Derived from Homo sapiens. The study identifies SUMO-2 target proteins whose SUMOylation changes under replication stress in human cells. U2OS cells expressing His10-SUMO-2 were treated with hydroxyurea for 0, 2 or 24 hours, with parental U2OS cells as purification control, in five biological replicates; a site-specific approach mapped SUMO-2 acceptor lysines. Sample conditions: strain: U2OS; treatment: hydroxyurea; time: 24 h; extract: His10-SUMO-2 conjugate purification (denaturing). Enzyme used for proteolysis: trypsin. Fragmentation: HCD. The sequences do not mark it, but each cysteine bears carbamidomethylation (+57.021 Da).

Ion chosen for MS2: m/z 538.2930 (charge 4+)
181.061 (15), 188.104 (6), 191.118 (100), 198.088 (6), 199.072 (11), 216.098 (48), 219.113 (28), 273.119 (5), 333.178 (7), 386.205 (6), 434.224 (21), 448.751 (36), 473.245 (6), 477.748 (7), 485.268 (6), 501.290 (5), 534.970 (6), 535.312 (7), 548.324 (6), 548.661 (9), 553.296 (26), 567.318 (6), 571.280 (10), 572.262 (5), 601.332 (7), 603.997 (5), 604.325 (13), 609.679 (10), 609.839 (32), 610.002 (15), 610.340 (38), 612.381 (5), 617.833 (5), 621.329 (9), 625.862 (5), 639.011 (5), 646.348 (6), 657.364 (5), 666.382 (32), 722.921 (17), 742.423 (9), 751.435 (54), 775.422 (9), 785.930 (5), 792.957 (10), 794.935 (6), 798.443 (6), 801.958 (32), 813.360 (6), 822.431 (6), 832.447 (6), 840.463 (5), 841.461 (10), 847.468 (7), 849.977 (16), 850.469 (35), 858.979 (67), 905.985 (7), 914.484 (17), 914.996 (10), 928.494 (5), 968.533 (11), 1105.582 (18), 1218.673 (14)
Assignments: 333.178: y3 +GEK, 434.224: y4 +T, 571.280: y5 +H, 840.463: y7 +RI, 968.533: y8 +Q, 1105.582: y9 +H, 553.296: y9(2+), 1218.673: y10 +L, 609.839: y10(2+), 666.382: y11(2+) +I, 722.921: y12(2+) +L, 751.435: y13(2+) +G, 501.290: y13(3+), 801.958: y14(2+) +T, 534.970: y14(3+), 219.113: b2 +AF, 858.979: b15(2+), 601.332: y10-NH3(2+), 742.423: y13-H2O(2+), 792.957: y14-H2O(2+), 914.484: b9-H2O, 191.118: a2, 188.104: internal SQ-CO, 198.088: internal SQ-H2O, 216.098: internal SQ, 273.119: internal NTG, 386.205: internal NTGL, 535.312: internal LHQR, 610.340: y10(2+) M+1
Peptide call: AFSQNTGLILHQRIHTGEK
ID confidence: confident, 99%
Lower-ranked matches: none in contention
Chemical formula: C94H152N30O28; Precursor error: +1.7 ppm; Explained intensity: 66%; Bond coverage: 12 of 18; Protein: Zinc finger protein with KRAB and SCAN domains 8 (ZKSCAN8, Q15776); Precursor neutral mass: 2149.143 Da; Order not fixed by the main ion series: A1-F2, S3-N5, R13-I14, G17-K19